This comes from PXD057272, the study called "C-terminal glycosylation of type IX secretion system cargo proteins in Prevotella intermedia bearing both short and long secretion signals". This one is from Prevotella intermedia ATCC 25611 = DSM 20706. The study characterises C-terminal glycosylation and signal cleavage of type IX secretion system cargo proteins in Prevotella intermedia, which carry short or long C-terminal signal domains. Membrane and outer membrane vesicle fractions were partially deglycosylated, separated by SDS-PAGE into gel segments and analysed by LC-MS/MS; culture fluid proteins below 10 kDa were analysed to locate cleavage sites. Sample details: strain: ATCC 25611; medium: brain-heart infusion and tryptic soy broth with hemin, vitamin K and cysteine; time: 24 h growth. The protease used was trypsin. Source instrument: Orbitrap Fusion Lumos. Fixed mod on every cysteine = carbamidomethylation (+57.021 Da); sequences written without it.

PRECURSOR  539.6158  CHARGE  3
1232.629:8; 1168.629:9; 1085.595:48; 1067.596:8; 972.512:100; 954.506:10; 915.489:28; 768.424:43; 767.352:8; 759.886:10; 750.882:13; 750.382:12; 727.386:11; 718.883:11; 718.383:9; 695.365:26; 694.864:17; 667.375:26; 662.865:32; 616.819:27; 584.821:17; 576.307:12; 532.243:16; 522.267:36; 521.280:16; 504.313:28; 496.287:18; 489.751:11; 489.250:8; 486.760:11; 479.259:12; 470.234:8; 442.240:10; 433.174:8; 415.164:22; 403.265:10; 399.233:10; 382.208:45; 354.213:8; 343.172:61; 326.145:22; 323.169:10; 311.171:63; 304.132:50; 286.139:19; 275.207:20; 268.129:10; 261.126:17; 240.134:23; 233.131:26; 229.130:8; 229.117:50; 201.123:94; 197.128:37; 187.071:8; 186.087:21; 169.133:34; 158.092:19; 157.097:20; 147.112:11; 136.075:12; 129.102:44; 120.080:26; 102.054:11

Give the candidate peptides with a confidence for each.
  VEGVM(ox)LGFTYTQKK: 0.99

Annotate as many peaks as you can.
imm(E) 102.054
imm(F) 120.080
y1-H2O 129.102
imm(Y) 136.075
y1 147.112
int GV 157.097
int EG 187.071
a2 201.123
b2 229.117
int M(ox)L-CO 233.131
int M(ox)L 261.126
b3-H2O 268.129
y2 275.207
b3 286.139
int GVM(ox) 304.132
y3 403.265
int EGVM(ox) 433.174
y8++ 486.760
y4 504.313
b5 532.243
y10-CH4SO++ 584.821
y10++ 616.819
y12-CH4SO++ 662.865
y5 667.375
y12++ 694.864
y12++ isotope 695.365
y13-H2O++ 750.382
y13-H2O++ isotope 750.882
y6 768.424
y7 915.489
y8-H2O 954.506
y8 972.512
y9 1085.595
y10-CH4SO 1168.629
y10 1232.629

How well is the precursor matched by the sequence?
We calculate m/z 539.6166, so the error is -1.5 ppm.